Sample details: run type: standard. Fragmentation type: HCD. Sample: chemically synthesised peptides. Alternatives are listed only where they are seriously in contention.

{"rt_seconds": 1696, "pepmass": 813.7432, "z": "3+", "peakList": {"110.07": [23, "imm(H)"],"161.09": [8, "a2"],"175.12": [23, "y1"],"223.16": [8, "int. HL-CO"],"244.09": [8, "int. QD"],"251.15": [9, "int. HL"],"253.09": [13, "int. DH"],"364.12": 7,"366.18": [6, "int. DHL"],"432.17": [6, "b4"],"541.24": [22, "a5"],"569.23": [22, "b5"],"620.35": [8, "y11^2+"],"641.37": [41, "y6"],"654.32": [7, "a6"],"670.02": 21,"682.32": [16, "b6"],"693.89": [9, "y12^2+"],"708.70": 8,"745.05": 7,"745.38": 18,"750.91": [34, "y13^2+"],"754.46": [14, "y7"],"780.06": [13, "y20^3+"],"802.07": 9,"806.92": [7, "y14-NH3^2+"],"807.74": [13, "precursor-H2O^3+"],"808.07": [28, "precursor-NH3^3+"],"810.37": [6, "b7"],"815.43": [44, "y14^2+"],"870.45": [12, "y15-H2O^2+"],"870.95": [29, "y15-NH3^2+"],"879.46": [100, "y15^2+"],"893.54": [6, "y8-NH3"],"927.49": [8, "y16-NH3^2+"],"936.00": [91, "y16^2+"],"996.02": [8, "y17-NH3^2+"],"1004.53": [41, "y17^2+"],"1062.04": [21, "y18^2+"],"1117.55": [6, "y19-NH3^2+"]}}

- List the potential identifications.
  TSQDHLQENFSNQRIPAQGIR
ID confidence: 99%
Lower-ranked matches: none